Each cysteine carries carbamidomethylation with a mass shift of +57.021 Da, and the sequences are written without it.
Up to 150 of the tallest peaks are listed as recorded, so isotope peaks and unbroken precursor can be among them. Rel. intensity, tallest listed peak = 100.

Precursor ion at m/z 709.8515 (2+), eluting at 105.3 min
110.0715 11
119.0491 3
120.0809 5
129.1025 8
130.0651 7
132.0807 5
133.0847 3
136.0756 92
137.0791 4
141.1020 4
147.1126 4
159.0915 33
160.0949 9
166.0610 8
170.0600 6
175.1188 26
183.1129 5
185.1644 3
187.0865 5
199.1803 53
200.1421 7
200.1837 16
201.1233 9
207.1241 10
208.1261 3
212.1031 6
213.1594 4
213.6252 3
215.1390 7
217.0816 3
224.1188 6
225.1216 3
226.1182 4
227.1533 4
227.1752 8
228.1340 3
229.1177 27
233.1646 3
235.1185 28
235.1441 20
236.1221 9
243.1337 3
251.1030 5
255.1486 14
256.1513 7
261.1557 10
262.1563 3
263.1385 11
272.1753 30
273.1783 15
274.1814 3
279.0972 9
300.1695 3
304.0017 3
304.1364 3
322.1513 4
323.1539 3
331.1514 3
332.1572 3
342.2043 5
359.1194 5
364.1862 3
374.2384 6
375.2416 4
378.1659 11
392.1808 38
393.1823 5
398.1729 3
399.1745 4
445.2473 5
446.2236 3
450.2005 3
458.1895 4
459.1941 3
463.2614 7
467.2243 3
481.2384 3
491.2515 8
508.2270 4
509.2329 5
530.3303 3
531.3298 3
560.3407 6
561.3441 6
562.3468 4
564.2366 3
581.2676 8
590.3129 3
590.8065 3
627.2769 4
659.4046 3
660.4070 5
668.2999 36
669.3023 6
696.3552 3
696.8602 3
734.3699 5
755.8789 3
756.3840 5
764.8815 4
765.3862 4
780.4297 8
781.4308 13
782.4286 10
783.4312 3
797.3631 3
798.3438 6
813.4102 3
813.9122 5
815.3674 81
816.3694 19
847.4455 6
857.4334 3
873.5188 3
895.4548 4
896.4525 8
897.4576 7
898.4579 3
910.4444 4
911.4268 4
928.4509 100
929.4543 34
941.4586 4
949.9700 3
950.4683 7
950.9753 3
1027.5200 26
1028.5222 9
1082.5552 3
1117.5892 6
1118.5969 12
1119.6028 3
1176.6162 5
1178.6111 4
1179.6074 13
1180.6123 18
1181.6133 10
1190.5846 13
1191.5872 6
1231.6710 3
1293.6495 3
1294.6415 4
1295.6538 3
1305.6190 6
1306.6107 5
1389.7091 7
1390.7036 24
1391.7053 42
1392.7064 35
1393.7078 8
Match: LDYVLFSNYER 99%
Mods: none
Precursor error: +0.5 ppm
Share of listed intensity explained: 44%
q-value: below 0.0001
Organism: Helicobacter cinaedi
Observed mass: 1417.688 Da
Explained peaks: 120.08 = imm(F), 136.08 = imm(Y), 137.08 = imm(Y) isotope, 175.12 = y1, 185.16 = VL-CO internal, 201.12 = a2, 213.16 = VL internal, 229.12 = b2, 235.14 = YV-CO internal, 251.10 = DY-CO internal, 263.14 = YV internal, 279.10 = DY internal, 364.19 = a3, 378.17 = DYV internal, 392.18 = b3, 393.18 = b3 isotope, 450.20 = y3-NH3, 467.22 = y3, 491.25 = b4, 564.24 = y4-NH3, 581.27 = y4, 668.30 = y5, 669.30 = y5 isotope, 797.36 = y6-H2O, 798.34 = y6-NH3, 815.37 = y6, 816.37 = y6 isotope, 910.44 = y7-H2O, 911.43 = y7-NH3, 928.45 = y7, 929.45 = y7 isotope, 1027.52 = y8, 1028.52 = y8 isotope, 1190.58 = y9, 1191.59 = y9 isotope, 1305.62 = y10
Likely interfering peptide: LIWSPHPNPSVDSYLIER (3+), giving 227.18 = b2, 530.33 = y4, 780.43 = y6, 895.45 = y7, 1178.61 = y10, 1389.71 = y12

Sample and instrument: The sample is from Helicobacter cinaedi CCUG 18818 = ATCC BAA-847. Bacterial cells lysed in SDS/urea, reduced with DTT, alkylated with iodoacetamide, trypsin digested, StageTip desalted; nanoLC on 50 cm C18 column, Q Exactive HF-X DDA top-15 HCD; Mascot and X! Tandem search. Recorded for this sample: strain: ATCC BAA-847. Enzyme used for proteolysis: trypsin.